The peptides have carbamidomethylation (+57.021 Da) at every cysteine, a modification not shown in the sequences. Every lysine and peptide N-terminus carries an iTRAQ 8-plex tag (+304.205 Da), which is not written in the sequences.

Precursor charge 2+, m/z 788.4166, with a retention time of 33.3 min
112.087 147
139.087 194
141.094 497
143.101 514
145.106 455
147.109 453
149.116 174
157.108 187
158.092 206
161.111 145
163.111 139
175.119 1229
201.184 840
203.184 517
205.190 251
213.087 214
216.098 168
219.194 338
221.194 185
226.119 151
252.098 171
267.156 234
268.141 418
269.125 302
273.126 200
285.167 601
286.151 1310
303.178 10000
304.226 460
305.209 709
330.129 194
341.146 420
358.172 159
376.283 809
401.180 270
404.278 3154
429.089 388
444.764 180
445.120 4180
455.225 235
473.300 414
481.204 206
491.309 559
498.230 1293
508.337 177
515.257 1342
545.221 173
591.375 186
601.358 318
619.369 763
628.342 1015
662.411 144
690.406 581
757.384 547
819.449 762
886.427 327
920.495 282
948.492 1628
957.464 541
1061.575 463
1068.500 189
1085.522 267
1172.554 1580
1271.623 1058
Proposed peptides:
- VSQAEEIPDQR [0.99]
Elemental formula: C59[13C]7H110N19[15N]O24 | Calculated mass: 1574.8207 Da | Mass error: -1.3 ppm | Matched intensity: 71% | Cleavages seen: 9 of 10 | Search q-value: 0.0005 | Protein: Calmodulin-regulated spectrin-associated protein 1 (Camsap1, D3Z8E6) | Position in protein: 450-460 | Observed mass: 1574.819 Da
Fragment assignments:
112.087 147 [imm. R-NH3]
139.087 194 [n/a]
141.094 497 [n/a]
143.101 514 [n/a]
145.106 455 [n/a]
147.109 453 [n/a]
149.116 174 [n/a]
157.108 187 [y1-H2O]
158.092 206 [y1-NH3]
161.111 145 [n/a]
163.111 139 [n/a]
175.119 1229 [y1]
201.184 840 [n/a]
203.184 517 [n/a]
205.190 251 [n/a]
213.087 214 [PD internal]
216.098 168 [SQ internal]
219.194 338 [n/a]
221.194 185 [n/a]
226.119 151 [n/a]
252.098 171 [n/a]
267.156 234 [n/a]
268.141 418 [n/a]
269.125 302 [n/a]
273.126 200 [n/a]
285.167 601 [y2-H2O]
286.151 1310 [y2-NH3]
303.178 10000 [y2]
304.226 460 [n/a]
305.209 709 [cleaved tag]
330.129 194 [AEE internal]
341.146 420 [PDQ internal]
358.172 159 [n/a]
376.283 809 [a1]
401.180 270 [y3-NH3]
404.278 3154 [b1]
429.089 388 [n/a]
444.764 180 [n/a]
445.120 4180 [n/a]
455.225 235 [n/a]
473.300 414 [b2-H2O]
481.204 206 [n/a]
491.309 559 [b2]
498.230 1293 [y4-NH3]
508.337 177 [n/a]
515.257 1342 [y4]
545.221 173 [n/a]
591.375 186 [a3]
601.358 318 [b3-H2O]
619.369 763 [b3]
628.342 1015 [y5]
662.411 144 [a4]
690.406 581 [b4]
757.384 547 [y6]
819.449 762 [b5]
886.427 327 [y7]
920.495 282 [a6]
948.492 1628 [b6]
957.464 541 [y8]
1061.575 463 [b7]
1068.500 189 [y9-NH3]
1085.522 267 [y9]
1172.554 1580 [y10]
1271.623 1058 [n/a]

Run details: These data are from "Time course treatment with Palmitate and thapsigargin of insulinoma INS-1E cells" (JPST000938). Sample organism: Rattus rattus. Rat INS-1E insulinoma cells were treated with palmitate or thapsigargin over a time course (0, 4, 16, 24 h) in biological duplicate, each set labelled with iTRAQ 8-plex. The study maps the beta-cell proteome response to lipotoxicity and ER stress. Sample conditions: material: INS-1E insulinoma cells; strain: INS-1E. Peptides were produced with trypsin as the protease. Mass spectrometer LTQ Orbitrap Velos, fragmentation HCD.